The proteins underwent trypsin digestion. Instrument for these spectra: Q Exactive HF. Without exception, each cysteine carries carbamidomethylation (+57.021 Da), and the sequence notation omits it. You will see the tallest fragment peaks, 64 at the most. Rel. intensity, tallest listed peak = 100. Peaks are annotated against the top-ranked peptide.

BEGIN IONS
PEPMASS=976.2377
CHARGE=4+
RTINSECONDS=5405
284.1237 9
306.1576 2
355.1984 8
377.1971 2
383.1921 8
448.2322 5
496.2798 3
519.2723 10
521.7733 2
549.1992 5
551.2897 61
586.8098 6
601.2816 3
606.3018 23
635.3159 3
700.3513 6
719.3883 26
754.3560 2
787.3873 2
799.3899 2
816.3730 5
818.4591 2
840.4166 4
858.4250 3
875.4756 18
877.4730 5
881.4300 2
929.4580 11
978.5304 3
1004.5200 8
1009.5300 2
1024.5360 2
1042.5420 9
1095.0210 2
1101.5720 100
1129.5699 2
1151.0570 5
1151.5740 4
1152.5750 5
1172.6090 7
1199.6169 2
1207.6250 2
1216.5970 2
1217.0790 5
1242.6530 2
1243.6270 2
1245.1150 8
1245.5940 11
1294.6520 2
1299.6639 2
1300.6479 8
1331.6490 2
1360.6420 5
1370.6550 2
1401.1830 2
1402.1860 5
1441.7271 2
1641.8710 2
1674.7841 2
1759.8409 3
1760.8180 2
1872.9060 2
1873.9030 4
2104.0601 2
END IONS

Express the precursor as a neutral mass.
Neutral mass = 4 × (m/z − 1.00728) = 3900.922 Da.

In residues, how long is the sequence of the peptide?
The peptide is 40 residues long.

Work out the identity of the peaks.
{"y2+": 306.16, "y3+": 377.20, "y4+": 448.23, "y5+": 519.27, "y6+": 606.30, "y7+": 719.39, "y8+": 818.46, "y9+": 875.48, "y10+": 1004.52, "y11+": 1101.57, "y11++": 551.29, "y12+": 1172.61, "y12++": 586.81, "b6+": 601.28, "b7+": 700.35, "b8+": 787.39, "b9+": 858.43, "b10+": 929.46, "b11+": 1042.54, "b12+": 1129.57, "b14+": 1360.64, "b23++": 1151.06, "b24++": 1216.60, "b29++": 1401.18, "y21-H2O++": 1009.53, "b9-H2O+": 840.42, "b11-H2O+": 1024.54, "internal-PEG": 284.12, "internal-PEGV": 383.19, "internal-PEGVI": 496.28}

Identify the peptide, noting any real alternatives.
LISDGDVSAAISCAFSGTNIHALMGIGAAPEGVISAAAMR
Confidence in the match: 99%
Also possible: none in contention

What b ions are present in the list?
b6, b7, b8, b9, b10, b11, b12, b14, b23, b24 and b29.